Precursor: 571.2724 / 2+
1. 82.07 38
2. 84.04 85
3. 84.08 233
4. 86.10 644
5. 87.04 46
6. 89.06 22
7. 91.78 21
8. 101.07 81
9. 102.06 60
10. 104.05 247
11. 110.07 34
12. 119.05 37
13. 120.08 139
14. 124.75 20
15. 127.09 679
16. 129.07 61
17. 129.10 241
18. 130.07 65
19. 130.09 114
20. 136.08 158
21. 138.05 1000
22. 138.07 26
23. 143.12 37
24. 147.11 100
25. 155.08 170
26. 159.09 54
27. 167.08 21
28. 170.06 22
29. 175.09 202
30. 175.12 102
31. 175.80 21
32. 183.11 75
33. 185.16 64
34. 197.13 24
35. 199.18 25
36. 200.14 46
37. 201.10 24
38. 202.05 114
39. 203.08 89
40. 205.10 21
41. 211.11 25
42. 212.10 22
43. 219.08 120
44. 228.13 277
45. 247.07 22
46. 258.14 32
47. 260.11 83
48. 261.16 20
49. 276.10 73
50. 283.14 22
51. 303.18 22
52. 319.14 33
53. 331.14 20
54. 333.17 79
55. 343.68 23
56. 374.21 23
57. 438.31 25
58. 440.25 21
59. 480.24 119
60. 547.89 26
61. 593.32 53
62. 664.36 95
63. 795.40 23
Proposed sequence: AMGAM(ox)ALFGEK [0.50]; or AM(ox)GAMALFGEK [0.50]
From protein: Alanine--tRNA ligase (alaS, A0A0B6ATM3)
Residues: 640-650
Organism: Priestia megaterium
Fragment ions for the first candidate: imm E-H2O 84.04; imm K-NH3 84.08; imm L/I 86.10; imm E 102.06; imm M 104.05; imm F 120.08; y_1-H2O 129.10; y_1-NH3 130.09; y_1 147.11; a_2 175.09; b_2 203.08; y_2-H2O 258.14; b_3 260.11; int. GAM(ox) 276.10; b_4 331.14; y_3 333.17; y_4 480.24; y_5 593.32; y_6 664.36

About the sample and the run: Source organism: Priestia megaterium NBRC 15308 = ATCC 14581. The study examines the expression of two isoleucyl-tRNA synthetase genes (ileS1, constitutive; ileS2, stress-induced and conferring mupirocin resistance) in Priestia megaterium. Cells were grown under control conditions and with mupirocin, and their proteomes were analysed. The sample: strain: NBRC 15308 (ATCC 14581). Digestion of the proteins employed trypsin. Instrument used: Q Exactive.